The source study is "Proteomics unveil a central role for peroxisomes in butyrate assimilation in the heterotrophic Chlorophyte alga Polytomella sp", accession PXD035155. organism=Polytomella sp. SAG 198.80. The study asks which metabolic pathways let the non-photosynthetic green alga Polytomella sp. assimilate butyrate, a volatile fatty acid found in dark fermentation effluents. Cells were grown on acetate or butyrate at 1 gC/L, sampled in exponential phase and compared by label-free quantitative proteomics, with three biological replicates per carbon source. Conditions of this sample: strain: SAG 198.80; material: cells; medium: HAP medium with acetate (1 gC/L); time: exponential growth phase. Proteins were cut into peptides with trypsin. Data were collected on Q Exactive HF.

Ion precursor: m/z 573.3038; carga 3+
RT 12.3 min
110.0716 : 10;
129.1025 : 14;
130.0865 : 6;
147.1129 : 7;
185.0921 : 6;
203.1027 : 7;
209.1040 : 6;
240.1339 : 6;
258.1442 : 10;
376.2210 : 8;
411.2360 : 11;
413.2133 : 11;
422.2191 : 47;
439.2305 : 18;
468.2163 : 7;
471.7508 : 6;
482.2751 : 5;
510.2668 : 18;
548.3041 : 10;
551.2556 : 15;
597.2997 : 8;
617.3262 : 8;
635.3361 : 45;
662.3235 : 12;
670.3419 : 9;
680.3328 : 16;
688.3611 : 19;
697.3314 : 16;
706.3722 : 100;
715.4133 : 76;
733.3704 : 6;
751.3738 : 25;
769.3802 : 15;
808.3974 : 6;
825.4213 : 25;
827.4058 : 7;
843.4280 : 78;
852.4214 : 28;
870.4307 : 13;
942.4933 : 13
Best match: KQGLM(+15.99)TTVHASTATQK
Est. probability: 90%
PTMs: oxidation on M5
Calculated mass: 1716.8829 Da
Intensity explained: 61%
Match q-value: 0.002
Observed mass: 1716.890 Da
Peptide ends: one end was not made by the enzyme
Residues the ladder does not order: K1-T7, T12-A13, T14-Q15
Peak identities:
y(1)	147.1129
y(3)	376.2210
y(5)	548.3041
y(6)	635.3361
y(7)	706.3722
y(8)	843.4280
y(8)²⁺	422.2191
y(9)	942.4933
y(9)²⁺	471.7508
y(1)-H2O	129.1025
y(1)-NH3	130.0865
y(2)-NH3	258.1442
y(6)-H2O	617.3262
y(7)-H2O	688.3611
y(8)-H2O	825.4213
y(8)-H2O²⁺	413.2133
b(2)-NH3	240.1339
int TT-H2O	185.0921
int TT	203.1027
int HA	209.1040
int TTVH	439.2305
immonium H	110.0716